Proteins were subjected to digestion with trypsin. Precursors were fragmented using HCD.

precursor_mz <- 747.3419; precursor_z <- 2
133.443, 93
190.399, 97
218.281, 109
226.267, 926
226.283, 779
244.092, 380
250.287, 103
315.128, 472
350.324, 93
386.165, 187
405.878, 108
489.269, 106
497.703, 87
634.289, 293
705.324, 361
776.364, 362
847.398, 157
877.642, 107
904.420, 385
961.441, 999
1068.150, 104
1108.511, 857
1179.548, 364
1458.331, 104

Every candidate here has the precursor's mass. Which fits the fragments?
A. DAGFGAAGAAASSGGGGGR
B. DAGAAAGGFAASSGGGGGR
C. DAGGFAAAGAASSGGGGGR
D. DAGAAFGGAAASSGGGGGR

D fits best. Matched b and y ions stand at 6 for A, 8 for B, 5 for C and 11 for D.

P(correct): 0.99
Peak labels:
| m/z | ion |
|---|---|
| 244.092 | b3 |
| 315.128 | b4 |
| 386.165 | b5 |
| 634.289 | y8 |
| 705.324 | y9 |
| 776.364 | y10 |
| 847.398 | y11 |
| 904.420 | y12 |
| 961.441 | y13 |
| 1108.511 | y14 |
| 1179.548 | y15 |